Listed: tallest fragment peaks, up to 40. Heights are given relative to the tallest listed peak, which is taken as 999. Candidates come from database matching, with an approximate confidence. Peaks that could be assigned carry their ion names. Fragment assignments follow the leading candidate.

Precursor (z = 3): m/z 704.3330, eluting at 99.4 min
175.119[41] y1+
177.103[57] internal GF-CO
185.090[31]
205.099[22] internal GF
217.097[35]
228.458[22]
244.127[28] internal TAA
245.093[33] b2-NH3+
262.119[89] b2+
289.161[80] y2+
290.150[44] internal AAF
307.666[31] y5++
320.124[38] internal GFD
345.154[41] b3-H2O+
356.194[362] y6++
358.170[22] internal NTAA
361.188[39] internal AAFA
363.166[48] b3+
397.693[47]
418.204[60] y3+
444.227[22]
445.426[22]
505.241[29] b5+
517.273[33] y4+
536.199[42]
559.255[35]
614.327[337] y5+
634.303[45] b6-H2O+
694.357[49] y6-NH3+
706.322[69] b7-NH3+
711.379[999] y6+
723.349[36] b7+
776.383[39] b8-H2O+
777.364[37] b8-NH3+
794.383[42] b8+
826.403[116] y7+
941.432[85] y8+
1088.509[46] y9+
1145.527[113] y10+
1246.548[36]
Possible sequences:
- FNTAAFAAATGFDDPPVENR	high
Molecular formula: C94H135N25O31
Calculated mass: 2109.9756 Da
Cleavages seen: 15 of 19
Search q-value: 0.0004
Protein's organism: Hypsibius exemplaris
Residues whose order the peaks leave open: F1-N2, F6-A7, A9-T10

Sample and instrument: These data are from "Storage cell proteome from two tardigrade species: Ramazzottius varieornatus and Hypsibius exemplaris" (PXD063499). Organisms in this study: Ramazzottius varieornatus and Hypsibius exemplaris. Recorded for this sample: material: storage cells; treatment: starved 48 h. The proteins had been digested by trypsin. These are HCD spectra acquired on Orbitrap Exploris 480.